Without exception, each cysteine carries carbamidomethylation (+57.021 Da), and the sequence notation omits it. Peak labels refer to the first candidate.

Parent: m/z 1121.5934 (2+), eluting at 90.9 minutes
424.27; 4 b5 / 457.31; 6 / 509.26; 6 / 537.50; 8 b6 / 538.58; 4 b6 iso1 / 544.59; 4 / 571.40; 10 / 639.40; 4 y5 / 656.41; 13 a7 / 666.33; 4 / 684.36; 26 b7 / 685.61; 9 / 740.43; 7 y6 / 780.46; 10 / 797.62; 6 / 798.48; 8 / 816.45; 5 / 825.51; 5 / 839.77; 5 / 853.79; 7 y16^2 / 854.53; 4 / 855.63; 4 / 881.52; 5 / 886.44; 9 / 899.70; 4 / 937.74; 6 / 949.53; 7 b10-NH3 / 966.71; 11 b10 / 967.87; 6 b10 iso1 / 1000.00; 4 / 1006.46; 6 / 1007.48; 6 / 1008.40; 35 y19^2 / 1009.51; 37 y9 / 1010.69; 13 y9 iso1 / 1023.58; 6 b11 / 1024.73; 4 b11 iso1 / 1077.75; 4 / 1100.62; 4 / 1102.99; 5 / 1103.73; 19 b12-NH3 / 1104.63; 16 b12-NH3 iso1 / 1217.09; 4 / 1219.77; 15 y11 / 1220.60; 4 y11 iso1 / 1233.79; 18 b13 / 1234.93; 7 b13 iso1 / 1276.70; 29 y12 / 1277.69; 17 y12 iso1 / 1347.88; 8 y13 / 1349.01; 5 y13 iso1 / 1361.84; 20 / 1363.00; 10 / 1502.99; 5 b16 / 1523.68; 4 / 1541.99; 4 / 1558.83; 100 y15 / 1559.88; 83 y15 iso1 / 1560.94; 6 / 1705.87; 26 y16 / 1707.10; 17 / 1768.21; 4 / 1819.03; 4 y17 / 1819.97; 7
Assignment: GGIPVLFPNAGPLPGDTYSVDR
ID confidence: 90%
Molecular formula: C102H156N26O31
Theoretical neutral mass: 2241.1430 Da
Explained intensity: 72%
Bonds covered: 10 of 21
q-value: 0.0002
Source protein: Aldose 1-epimerase family protein (MXAN_5892, Q1CZZ4)
Protein positions: 60-81
Species: Myxococcus xanthus
Observed mass: 2241.172 Da
Order taken from the database: G1-I3, P4-V5, P8-N9, P12-L13, P14-D16, Y18-R22

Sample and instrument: The sample analysed here came from Myxococcus xanthus DK 1622. Proteomics of Myxococcus xanthus colony boundaries formed between wild-type DK1622 and the incompatible immunity mutant ΔMXAN_0049 on agar plates. Cells from the boundary zone are compared with cells from non-boundary interaction zones (DK1622 against DK1622 and ΔMXAN_0049 against ΔMXAN_0049), with three biological replicates each. Sample conditions: strain: DK1622; material: colony cells from interaction zone; medium: CTT agar (1.5%); pairing: wild type with wild type (non-boundary); genotype: wild type. Digestion was done with trypsin. Instrument: LTQ Orbitrap Velos; fragmentation: CID. The fragment scans are low resolution (about ±0.5 m/z).